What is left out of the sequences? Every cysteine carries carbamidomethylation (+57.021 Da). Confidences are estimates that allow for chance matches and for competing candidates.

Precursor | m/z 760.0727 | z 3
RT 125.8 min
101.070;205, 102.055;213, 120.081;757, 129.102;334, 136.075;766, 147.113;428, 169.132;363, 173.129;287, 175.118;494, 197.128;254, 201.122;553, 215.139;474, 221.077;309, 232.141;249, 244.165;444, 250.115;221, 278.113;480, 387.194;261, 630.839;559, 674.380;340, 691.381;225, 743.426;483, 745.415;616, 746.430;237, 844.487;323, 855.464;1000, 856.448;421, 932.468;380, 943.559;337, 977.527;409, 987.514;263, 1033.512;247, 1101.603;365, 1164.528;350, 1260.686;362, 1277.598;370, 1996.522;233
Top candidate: NYAPLVTDGQYLVVADTILGR - very likely
Theoretical neutral mass: 2277.2005 Da
Matched intensity: 28%
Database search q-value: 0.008
Observed mass: 2277.196 Da
What each peak is:
101.070;205 <imm. Q>, 102.055;213 <?>, 120.081;757 <?>, 129.102;334 <?>, 136.075;766 <imm. Y>, 147.113;428 <?>, 169.132;363 <?>, 173.129;287 <?>, 175.118;494 <y1>, 197.128;254 <?>, 201.122;553 <?>, 215.139;474 <?>, 221.077;309 <?>, 232.141;249 <y2>, 244.165;444 <?>, 250.115;221 <a2>, 278.113;480 <b2>, 387.194;261 <?>, 630.839;559 <?>, 674.380;340 <y6>, 691.381;225 <?>, 743.426;483 <?>, 745.415;616 <y7>, 746.430;237 <?>, 844.487;323 <y8>, 855.464;1000 <?>, 856.448;421 <?>, 932.468;380 <?>, 943.559;337 <y9>, 977.527;409 <?>, 987.514;263 <?>, 1033.512;247 <?>, 1101.603;365 <?>, 1164.528;350 <?>, 1260.686;362 <?>, 1277.598;370 <?>, 1996.522;233 <?>

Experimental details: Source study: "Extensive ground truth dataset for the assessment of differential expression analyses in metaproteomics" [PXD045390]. The sample was digested using trypsin. Instrument used: Orbitrap Exploris 480. Fragmentation used: HCD.